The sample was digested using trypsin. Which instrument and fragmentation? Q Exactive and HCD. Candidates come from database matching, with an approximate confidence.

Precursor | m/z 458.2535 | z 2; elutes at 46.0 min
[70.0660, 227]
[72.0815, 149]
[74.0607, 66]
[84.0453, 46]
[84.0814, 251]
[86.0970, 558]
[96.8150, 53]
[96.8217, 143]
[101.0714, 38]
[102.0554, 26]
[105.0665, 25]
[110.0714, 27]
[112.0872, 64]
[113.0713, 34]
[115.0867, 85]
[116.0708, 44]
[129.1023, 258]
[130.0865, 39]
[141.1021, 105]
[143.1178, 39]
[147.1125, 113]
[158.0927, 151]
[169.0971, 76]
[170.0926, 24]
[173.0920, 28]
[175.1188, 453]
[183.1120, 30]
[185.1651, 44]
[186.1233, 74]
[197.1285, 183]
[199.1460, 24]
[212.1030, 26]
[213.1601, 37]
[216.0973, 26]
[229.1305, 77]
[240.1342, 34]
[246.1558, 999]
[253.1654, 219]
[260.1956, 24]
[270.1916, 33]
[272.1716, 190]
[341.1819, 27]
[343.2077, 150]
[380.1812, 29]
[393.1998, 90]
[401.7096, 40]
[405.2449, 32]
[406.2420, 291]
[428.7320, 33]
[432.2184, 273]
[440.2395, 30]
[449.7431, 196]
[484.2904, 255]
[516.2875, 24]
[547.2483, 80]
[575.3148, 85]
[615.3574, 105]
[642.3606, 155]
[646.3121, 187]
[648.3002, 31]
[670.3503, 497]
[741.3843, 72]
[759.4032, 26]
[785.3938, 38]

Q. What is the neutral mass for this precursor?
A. Result 914.492 Da; calc: (m/z − 1.00728) × 2.

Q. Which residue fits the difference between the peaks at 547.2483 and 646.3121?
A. Here the gap is 99.0638, a match for valine (V) with its residue mass of 99.0684.

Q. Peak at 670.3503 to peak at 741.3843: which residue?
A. The gap amounts to 71.0340; the matching residue is alanine (A) at residue mass 71.0371.

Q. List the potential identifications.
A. IRVDGEAR, probability 0.99

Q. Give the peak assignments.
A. y1 175.1188; y2 246.1558; y4 432.2184; y5 547.2483; y6 646.3121; y7 2+ 401.7096; b2 270.1916; b4 484.2904; b6 670.3503; b7 741.3843; y1-NH3 158.0927; y2-NH3 229.1305; y7-NH3 785.3938; y7-NH3 2+ 393.1998; b2-NH3 253.1654; prec-NH3 2+ 449.7431; immonium V 72.0815; immonium E-H2O 84.0453; immonium L/I 86.0970; immonium E 102.0554; immonium R-NH3 112.0872

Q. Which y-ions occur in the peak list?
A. y1, y2, y4, y5, y6 and y7.